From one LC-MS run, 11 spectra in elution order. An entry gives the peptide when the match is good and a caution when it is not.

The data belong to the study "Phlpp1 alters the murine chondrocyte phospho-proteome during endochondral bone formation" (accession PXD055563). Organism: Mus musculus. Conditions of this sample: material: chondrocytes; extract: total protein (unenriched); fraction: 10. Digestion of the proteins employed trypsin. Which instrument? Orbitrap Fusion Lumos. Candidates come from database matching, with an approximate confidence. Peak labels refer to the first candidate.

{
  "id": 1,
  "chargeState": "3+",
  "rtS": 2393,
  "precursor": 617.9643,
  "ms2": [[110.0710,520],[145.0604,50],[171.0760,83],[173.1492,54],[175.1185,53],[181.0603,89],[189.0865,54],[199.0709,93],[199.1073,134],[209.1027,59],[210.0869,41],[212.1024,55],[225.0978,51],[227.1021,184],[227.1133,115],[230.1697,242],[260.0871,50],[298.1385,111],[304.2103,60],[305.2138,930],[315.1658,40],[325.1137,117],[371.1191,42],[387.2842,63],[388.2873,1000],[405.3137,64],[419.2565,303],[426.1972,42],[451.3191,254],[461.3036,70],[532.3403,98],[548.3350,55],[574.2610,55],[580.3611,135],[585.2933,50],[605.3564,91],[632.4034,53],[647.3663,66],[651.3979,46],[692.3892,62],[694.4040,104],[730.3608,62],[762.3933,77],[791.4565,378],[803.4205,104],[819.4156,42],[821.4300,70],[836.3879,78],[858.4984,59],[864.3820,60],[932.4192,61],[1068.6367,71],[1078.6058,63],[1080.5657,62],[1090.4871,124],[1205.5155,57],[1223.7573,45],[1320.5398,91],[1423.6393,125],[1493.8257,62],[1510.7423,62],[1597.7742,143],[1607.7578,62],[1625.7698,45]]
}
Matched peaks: y2 +HA at 227.1133 | y5 +PYS at 574.2610 | y6 +R at 730.3608 | y8 +SD at 932.4192 | y10 +GT at 1090.4871 | y11 +D at 1205.5155 | y12 +D at 1320.5398 | b1 +[TMTpro]-N at 419.2565 | b2 +I at 532.3403 | b3 +D at 647.3663 | b4 +D at 762.3933 | b5 +G at 819.4156 | b12 at 1625.7698 | y2-18 at 209.1027 | b12-18 at 1607.7578 | a12 at 1597.7742 | immonium H at 110.0710 | whole tag at 305.2138
Likeliest peptide: [TMTpro]-NIDDGTSDRPYSHA
Reliability: 0.99
Formula: C71[13C]7H119N21[15N]2O29
Precursor error: -0.5 ppm
Species: Mus musculus
Cleavage: one end was not made by the enzyme
Order taken from the database: S7-D8, P10-S12, H13-A14

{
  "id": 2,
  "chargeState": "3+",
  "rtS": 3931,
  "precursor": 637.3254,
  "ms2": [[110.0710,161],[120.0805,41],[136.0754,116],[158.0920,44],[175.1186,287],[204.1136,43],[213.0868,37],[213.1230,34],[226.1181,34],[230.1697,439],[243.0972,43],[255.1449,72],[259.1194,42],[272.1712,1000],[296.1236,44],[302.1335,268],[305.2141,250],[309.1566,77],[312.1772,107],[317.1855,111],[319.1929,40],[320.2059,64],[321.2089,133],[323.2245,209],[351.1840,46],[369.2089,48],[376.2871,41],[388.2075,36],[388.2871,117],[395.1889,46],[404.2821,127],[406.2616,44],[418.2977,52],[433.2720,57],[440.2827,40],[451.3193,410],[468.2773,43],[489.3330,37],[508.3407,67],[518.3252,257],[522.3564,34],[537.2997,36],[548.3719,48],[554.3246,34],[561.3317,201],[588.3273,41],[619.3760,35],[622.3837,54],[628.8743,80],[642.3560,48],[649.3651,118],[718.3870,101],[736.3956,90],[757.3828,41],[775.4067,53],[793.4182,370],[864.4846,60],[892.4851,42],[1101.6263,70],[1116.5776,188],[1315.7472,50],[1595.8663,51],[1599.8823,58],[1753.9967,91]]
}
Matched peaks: y1 +R at 175.1186 | y2 +P at 272.1712 | y6 at 642.3560 | y7 +N[Deamidated] at 757.3828 | b1 +[TMTpro]-V at 404.2821 | b2 +N at 518.3252 | b3 +M at 649.3651 | b4 +S at 736.3956 | b5 +G at 793.4182 | b6 +V at 892.4851 | y1-17 at 158.0920 | y2-17 at 255.1449 | b4-18 at 718.3870 | b5-18 at 775.4067 | a1 at 376.2871 | whole tag at 305.2141
Likeliest peptide: [TMTpro]-VNMSGVSSSN[Deamidated]GVVDPR
Reliability: 0.98
Formula: C72[13C]7H133N21[15N]2O29S
Precursor error: +0.4 ppm
Order taken from the database: G11-D14

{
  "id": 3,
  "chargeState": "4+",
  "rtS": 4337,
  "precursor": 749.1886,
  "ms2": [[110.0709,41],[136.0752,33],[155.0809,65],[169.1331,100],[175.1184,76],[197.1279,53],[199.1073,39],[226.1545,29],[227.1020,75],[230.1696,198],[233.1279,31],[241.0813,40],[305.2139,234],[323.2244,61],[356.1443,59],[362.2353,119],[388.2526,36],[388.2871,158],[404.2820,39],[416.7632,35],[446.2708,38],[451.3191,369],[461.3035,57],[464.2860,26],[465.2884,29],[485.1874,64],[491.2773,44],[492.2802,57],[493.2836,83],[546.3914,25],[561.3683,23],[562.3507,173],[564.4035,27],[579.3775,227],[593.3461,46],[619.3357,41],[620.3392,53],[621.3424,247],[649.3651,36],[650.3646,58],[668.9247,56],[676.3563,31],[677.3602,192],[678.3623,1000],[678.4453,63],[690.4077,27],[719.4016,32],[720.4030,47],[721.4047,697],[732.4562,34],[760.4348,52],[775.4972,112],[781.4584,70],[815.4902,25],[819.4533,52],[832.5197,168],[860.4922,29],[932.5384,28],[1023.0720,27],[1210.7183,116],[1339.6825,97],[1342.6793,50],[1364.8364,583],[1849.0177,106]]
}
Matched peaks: y1 +K[TMTpro] at 451.3191 | y2 +Q at 579.3775 | y3 +V at 678.4453 | y4 +P at 775.4972 | y4^2 at 388.2526 | y5 +G at 832.5197 | y5^2 at 416.7632 | b2 +K[TMTpro]E at 562.3507 | b4 +AG at 690.4077 | b5 +E at 819.4533 | b6 +L at 932.5384 | b7 +K[TMTpro] at 1364.8364 | b10^2 +PEE at 860.4922 | b11 +E at 1849.0177 | b14^3 +ITV at 721.4047 | y2-18 at 561.3683 | y5-17 at 815.4902 | b13-18^2 at 1023.0720 | int. PEE at 356.1443 | int. PEEE at 485.1874 | int. GELK[TMTpro] at 732.4562 | whole tag at 305.2139
Likeliest peptide: K[TMTpro]EAGELK[TMTpro]PEEEITVGPVQK[TMTpro]
Reliability: 0.70
Next best: [TMTpro]-KEAGELK[TMTpro]PEEEITVGPVQK[TMTpro] (0.30)
Positional isomers that this scan does not fully resolve.
Species: Mus musculus

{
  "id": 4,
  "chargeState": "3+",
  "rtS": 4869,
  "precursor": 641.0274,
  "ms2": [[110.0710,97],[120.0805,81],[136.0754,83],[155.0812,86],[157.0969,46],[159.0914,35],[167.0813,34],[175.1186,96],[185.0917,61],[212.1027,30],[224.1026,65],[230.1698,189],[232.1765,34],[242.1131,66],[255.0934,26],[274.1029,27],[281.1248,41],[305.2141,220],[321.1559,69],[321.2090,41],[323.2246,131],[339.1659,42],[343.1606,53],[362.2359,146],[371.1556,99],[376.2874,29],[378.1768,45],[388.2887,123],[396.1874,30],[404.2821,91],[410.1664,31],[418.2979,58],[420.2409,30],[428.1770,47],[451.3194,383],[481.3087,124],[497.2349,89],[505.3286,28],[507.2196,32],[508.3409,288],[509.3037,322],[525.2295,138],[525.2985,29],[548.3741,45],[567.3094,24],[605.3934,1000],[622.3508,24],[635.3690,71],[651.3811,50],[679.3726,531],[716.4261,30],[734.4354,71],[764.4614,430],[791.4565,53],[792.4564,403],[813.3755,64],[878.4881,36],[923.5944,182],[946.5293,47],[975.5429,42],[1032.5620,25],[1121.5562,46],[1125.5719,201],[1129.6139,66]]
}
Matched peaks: y1 +K[TMTpro] at 451.3194 | y2 +G at 508.3409 | y3 +P at 605.3934 | y4 +E at 734.4354 | y5 +G at 791.4565 | y6 +S at 878.4881 | y7 +P at 975.5429 | y8 +G at 1032.5620 | y9 +P at 1129.6139 | b1 +[TMTpro]-G at 362.2359 | b2 +F at 509.3037 | b3 +P[Oxidation] at 622.3508 | b4 +G at 679.3726 | b5 +L at 792.4564 | b7 +PG at 946.5293 | y4-18 at 716.4261 | a2 at 481.3087 | a4 at 651.3811 | a5 at 764.4614 | int. PG at 155.0812 | int. PS-28 at 157.0969 | int. PS-18 at 167.0813 | int. PS at 185.0917 | int. GPS-18 at 224.1026 | int. GPS at 242.1131 | int. SGE at 274.1029 | int. PGPS at 339.1659 | int. PSGE at 371.1556 | int. PGPSG at 396.1874 | int. PGPSGE at 525.2295 | immonium F at 120.0805 | whole tag at 305.2141
Likeliest peptide: [TMTpro]-GFP[Oxidation]GLPGPSGEPGK[TMTpro]
Reliability: 0.75

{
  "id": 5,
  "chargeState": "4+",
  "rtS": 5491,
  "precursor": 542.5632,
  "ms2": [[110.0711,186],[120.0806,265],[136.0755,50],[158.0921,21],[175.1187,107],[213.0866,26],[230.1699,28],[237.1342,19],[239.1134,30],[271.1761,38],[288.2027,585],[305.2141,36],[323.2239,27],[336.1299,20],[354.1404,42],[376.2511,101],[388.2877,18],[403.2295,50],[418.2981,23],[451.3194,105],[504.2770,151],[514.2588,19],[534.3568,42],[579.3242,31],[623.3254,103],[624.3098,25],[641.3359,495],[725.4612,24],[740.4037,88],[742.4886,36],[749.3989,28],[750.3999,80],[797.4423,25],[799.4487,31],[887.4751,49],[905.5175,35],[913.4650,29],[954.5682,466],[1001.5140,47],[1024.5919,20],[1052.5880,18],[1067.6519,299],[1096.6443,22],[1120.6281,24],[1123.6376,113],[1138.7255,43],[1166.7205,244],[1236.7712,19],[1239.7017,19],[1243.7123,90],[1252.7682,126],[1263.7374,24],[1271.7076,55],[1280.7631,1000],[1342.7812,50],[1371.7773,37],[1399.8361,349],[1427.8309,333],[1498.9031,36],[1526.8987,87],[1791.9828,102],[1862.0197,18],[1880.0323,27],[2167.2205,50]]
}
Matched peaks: y1 +R at 175.1187 | y2 +L at 288.2027 | y3 +N[Deamidated] at 403.2295 | y4 +T at 504.2770 | y5 +H at 641.3359 | y6 +V at 740.4037 | y7 +F at 887.4751 | y8 +N at 1001.5140 | y15 at 1791.9828 | b1 +[TMTpro]-A at 376.2511 | b4 +PIR at 742.4886 | b6 +PD at 954.5682 | b7 +I at 1067.6519 | b8 +V at 1166.7205 | b9 +N at 1280.7631 | b10 +F at 1427.8309 | b11 +V at 1526.8987 | b14 +HTN[Deamidated] at 1880.0323 | y1-17 at 158.0921 | y2-17 at 271.1761 | y5-18 at 623.3254 | y5-17 at 624.3098 | b4-17 at 725.4612 | b9-17 at 1263.7374 | b14-18 at 1862.0197 | a8 at 1138.7255 | a9 at 1252.7682 | a10 at 1399.8361 | a11 at 1498.9031 | precursor at 2167.2205 | int. PD at 213.0866 | int. VH at 237.1342 | int. HT at 239.1134 | int. HTN[Deamidated]-18 at 336.1299 | int. HTN[Deamidated] at 354.1404 | int. PIRPD at 579.3242 | immonium H at 110.0711 | immonium F at 120.0806 | whole tag at 305.2141
Likeliest peptide: [TMTpro]-APIRPDIVNFVHTN[Deamidated]LR
Reliability: 0.99
Formula: C92[13C]7H160N26[15N]2O26
Precursor error: +0.1 ppm
Species: Mus musculus
Order taken from the database: P2-R4, P5-D6

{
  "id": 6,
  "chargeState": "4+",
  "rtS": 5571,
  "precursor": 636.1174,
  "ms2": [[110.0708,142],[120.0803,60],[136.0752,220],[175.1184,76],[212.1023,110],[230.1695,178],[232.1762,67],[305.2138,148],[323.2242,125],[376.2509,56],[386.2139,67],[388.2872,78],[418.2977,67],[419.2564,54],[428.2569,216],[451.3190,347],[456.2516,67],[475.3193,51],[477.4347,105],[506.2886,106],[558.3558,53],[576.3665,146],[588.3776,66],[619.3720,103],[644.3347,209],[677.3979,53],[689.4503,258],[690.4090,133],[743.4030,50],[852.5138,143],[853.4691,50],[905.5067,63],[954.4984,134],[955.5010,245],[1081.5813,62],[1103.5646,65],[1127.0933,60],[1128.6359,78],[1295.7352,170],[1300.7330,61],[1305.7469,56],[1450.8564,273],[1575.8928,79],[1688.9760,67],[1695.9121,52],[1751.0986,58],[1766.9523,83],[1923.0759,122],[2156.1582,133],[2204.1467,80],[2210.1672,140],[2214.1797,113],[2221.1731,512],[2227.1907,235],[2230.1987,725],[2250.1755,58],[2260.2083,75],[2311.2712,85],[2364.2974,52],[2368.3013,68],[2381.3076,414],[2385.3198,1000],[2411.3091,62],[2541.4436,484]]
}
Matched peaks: y1 +K[TMTpro] at 451.3190 | y9 at 1575.8928 | y10 +L at 1688.9760 | y12 +AY at 1923.0759 | b1 +[TMTpro]-N at 419.2564 | b2 +S at 506.2886 | b3 +I at 619.3720 | b4 +A at 690.4090 | b5 +Y at 853.4691 | b7 +LD at 1081.5813 | precursor at 2541.4436 | immonium Y at 136.0752 | whole tag at 305.2138
Likeliest peptide: [TMTpro]-NSIAYLDEAAGNLK[TMTpro]K[TMTpro], carrying a sodium ion in place of a proton (+21.982 Da) at an undetermined site
Reliability: 0.40

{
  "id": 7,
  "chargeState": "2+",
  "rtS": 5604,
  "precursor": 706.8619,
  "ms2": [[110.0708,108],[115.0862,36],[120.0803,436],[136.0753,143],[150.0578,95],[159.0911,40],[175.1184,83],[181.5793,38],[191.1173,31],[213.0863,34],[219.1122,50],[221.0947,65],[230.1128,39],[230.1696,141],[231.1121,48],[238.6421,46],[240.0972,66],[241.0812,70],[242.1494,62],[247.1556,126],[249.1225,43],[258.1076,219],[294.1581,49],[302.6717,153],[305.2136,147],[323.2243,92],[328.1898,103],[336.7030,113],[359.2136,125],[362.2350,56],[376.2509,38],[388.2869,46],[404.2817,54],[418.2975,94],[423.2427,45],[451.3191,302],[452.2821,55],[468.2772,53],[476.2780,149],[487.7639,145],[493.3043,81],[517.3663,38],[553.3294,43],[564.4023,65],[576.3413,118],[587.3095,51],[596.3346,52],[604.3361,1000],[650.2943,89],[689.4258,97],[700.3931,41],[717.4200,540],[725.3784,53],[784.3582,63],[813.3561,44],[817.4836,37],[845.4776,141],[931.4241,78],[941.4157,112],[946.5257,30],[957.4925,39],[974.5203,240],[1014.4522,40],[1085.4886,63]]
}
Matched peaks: y1 +M at 150.0578 | y2 +A at 221.0947 | b1 +[TMTpro]-G at 362.2350 | b2 +N at 476.2780 | b3 +Q at 604.3361 | b4 +L at 717.4200 | b5 +Q at 845.4776 | b6 +E at 974.5203 | b3-17 at 587.3095 | b4-17 at 700.3931 | b6-17 at 957.4925 | a3 at 576.3413 | a4 at 689.4258 | a5 at 817.4836 | a6 at 946.5257 | int. FA-28 at 191.1173 | int. FA at 219.1122 | int. QE-28 at 230.1128 | int. QE-18 at 240.0972 | int. QL at 242.1494 | int. QE at 258.1076 | immonium F at 120.0803 | whole tag at 305.2136
Likeliest peptide: [TMTpro]-GNQLQEFAAM
Reliability: 0.99
Formula: C55[13C]7H98N14[15N]2O19S
Precursor error: +0.1 ppm
Species: Mus musculus
Cleavage: one end was not made by the enzyme
Order taken from the database: F7-A8

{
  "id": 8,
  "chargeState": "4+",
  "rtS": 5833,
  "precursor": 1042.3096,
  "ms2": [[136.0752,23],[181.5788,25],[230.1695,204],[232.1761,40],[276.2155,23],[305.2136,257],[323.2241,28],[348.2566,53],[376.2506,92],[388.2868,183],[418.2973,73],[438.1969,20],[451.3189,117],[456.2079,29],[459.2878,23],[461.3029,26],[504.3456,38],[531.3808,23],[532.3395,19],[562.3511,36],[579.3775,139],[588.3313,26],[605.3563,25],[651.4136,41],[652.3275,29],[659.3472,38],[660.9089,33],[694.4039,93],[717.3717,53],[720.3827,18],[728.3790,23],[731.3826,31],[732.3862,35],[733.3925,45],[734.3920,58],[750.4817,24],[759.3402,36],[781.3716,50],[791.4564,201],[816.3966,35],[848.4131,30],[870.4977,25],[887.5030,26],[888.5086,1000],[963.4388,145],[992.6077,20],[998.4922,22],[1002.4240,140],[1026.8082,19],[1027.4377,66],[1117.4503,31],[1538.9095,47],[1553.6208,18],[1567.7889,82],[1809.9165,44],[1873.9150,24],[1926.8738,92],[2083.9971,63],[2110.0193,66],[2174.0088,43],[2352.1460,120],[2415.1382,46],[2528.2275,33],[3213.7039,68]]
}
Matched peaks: y1 +K[TMTpro] at 451.3189 | y2 +Q at 579.3775 | y3 +D at 694.4039 | y4 +P at 791.4564 | y5 +P at 888.5086 | y6^2 +K[TMTpro] at 660.9089 | y8 +FA at 1538.9095 | b1 +[TMTpro]-A at 376.2506 | b3 +M[Oxidation]E at 652.3275 | b4 +E at 781.3716 | b6 +MN[Deamidated] at 1027.4377 | b9^2 +GK[TMTpro]D at 816.3966 | b11 +LE at 1873.9150 | b14 +GEN at 2174.0088 | y2-17 at 562.3511 | y5-18 at 870.4977 | b2-64 at 459.2878 | b3-64 at 588.3313 | b4-64 at 717.3717 | b5-64 at 848.4131 | b6-64 at 963.4388 | b9-64 at 1567.7889 | b11-64 at 1809.9165 | b14-64 at 2110.0193 | b16-64 at 2352.1460 | a1 at 348.2566 | int. PPDQ at 438.1969 | int. AK[TMTpro] at 504.3456 | int. N[Deamidated]GK[TMTpro] at 605.3563 | int. FAK[TMTpro] at 651.4136 | int. N[Deamidated]GK[TMTpro]D at 720.3827 | int. VFAK[TMTpro] at 750.4817 | whole tag at 305.2136
Likeliest peptide: [TMTpro]-AM[Oxidation]EEMN[Deamidated]GK[TMTpro]DLEGENIEIVFAK[TMTpro]PPDQK[TMTpro]
Reliability: 0.98
Formula: C158[13C]28H301N35[15N]8O58S2
Precursor error: +0.6 ppm
Species: Mus musculus
Order taken from the database: M2-E3, M5-N6, G7-D9, L10-E11, G12-N14, I15-V18, F19-A20

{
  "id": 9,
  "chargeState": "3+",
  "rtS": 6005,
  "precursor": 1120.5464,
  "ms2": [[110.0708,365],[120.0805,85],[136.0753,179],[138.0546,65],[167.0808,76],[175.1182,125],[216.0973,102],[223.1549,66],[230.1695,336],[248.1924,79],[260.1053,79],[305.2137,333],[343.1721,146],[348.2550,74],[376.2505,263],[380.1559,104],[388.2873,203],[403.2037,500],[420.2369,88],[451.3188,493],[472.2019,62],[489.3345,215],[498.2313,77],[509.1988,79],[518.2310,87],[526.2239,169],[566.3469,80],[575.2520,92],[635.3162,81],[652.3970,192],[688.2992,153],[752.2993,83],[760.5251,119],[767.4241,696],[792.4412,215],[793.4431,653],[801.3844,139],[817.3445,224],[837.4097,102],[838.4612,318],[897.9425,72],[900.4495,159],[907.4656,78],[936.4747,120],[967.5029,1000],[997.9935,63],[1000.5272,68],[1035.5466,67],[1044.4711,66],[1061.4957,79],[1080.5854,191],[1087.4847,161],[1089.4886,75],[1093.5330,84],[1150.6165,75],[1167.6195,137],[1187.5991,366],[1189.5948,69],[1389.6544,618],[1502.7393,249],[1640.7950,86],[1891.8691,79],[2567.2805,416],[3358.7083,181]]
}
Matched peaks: y1 +R at 175.1182 | y3 +NN at 403.2037 | y4 +D at 518.2310 | y6 +SM[Oxidation] at 752.2993 | b1 +[TMTpro]-A at 376.2505 | b2 +L at 489.3345 | b3 +Y at 652.3970 | b4 +D at 767.4241 | b5 +A at 838.4612 | b6 +E at 967.5029 | b7 +L at 1080.5854 | b8 +S at 1167.6195 | y6-64 at 688.2992 | y7-64 at 801.3844 | y8-64 at 900.4495 | y11-64 at 1187.5991 | y13-64 at 1389.6544 | y14-64 at 1502.7393 | a1 at 348.2550 | immonium H at 110.0708 | immonium Y at 136.0753 | whole tag at 305.2137
Likeliest peptide: [TMTpro]-ALYDAELSQMQTHISDTSVVLSM[Oxidation]DNNR selected as M+1
Reliability: 0.85
Formula: C134[13C]7H229N37[15N]2O51S2
Order taken from the database: Q9-L21, S22-M23

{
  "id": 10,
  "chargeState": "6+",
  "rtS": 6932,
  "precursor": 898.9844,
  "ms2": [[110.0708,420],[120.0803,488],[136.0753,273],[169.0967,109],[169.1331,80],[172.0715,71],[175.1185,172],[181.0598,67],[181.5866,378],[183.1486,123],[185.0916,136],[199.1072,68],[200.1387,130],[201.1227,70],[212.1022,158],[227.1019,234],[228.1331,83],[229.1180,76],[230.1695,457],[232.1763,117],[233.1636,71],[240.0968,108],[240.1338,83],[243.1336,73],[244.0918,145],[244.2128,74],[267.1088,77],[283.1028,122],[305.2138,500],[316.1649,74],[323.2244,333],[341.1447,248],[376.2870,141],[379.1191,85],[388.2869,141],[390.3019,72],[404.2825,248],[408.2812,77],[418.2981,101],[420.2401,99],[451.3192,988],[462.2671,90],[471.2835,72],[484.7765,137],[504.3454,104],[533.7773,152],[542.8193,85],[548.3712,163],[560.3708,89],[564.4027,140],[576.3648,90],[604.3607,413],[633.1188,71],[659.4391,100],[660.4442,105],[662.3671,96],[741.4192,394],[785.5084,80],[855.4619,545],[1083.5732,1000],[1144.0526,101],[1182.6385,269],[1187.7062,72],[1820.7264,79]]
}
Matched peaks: y1 +K[TMTpro] at 451.3192 | y2 +I at 564.4027 | b1 +[TMTpro]-L at 418.2981 | b3 +GE at 604.3607 | b4 +H at 741.4192 | b5 +N at 855.4619 | b6^2 +I at 484.7765 | b7 +D at 1083.5732 | b8 +V at 1182.6385 | b7-17^2 at 533.7773 | a1 at 390.3019 | a3 at 576.3648 | int. GN at 172.0715 | int. NI-28 at 200.1387 | int. ID-28 at 201.1227 | int. PN at 212.1022 | int. NI at 228.1331 | int. ID at 229.1180 | int. LE at 243.1336 | int. NE at 244.0918 | int. EH at 267.1088 | int. AK[TMTpro] at 504.3454 | immonium H at 110.0708 | immonium F at 120.0803 | whole tag at 305.2138
Likeliest peptide: [TMTpro]-LGEHNIDVLEGNEQFINAAK[TMTpro]IITHPNFN[Deamidated]GNTLDNDIMLIK[TMTpro]
Reliability: 0.30
Next best: [TMTpro]-LGEHNIDVLEGNEQFINAAK[TMTpro]IITHPNFNGN[Deamidated]TLDNDIMLIK[TMTpro] (0.05); [TMTpro]-LGEHNIDVLEGN[Deamidated]EQFINAAK[TMTpro]IITHPNFNGNTLDNDIMLIK[TMTpro] (0.05); [TMTpro]-LGEHNIDVLEGNEQFINAAK[TMTpro]IITHPN[Deamidated]FNGNTLDNDIMLIK[TMTpro] (0.05)

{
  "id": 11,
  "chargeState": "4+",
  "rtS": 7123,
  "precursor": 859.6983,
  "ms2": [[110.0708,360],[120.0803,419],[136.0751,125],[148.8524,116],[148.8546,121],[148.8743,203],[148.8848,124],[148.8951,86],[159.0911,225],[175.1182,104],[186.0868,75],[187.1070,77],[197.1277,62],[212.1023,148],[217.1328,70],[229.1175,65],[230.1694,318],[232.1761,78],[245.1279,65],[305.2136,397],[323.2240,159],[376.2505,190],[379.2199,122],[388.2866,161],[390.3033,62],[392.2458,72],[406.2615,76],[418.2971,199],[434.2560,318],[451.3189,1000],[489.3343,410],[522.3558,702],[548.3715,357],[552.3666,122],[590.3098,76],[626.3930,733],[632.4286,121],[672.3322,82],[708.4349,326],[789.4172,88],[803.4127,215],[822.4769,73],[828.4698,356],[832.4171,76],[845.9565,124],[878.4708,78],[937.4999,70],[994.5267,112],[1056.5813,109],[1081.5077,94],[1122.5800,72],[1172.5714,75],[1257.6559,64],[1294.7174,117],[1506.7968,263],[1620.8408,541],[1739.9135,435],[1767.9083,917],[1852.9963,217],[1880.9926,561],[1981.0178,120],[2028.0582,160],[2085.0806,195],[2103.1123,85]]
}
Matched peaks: y1 +K[TMTpro] at 451.3189 | y2 +A at 522.3558 | y3 +W at 708.4349 | y4 +N at 822.4769 | y5 +N[Deamidated] at 937.4999 | y6 +G at 994.5267 | y8 +GA at 1122.5800 | b1 +[TMTpro]-S at 392.2458 | b6 at 878.4708 | b9 +LFR at 1294.7174 | b11 +PD at 1506.7968 | b12 +N at 1620.8408 | b13 +F at 1767.9083 | b14 +I at 1880.9926 | b15 +F at 2028.0582 | b16 +G at 2085.0806 | a13 at 1739.9135 | a14 at 1852.9963 | int. GQ at 186.0868 | int. PF-28 at 217.1328 | int. PF at 245.1279 | immonium F at 120.0803 | immonium W at 159.0911 | whole tag at 305.2136
Likeliest peptide: [TMTpro]-SGPFGQLFRPDNFIFGQTGAGN[Deamidated]NWAK[TMTpro]
Reliability: 0.90
Next best: [TMTpro]-SGPFGQLFRPDNFIFGQTGAGNN[Deamidated]WAK[TMTpro] (0.05)
Positional isomers that this scan does not fully resolve.
Formula: C146[13C]14H233N37[15N]4O43
Precursor error: -0.5 ppm
Species: Mus musculus
Order taken from the database: G2-Q6, L7-R9, P10-D11, Q17-T18, G19-A20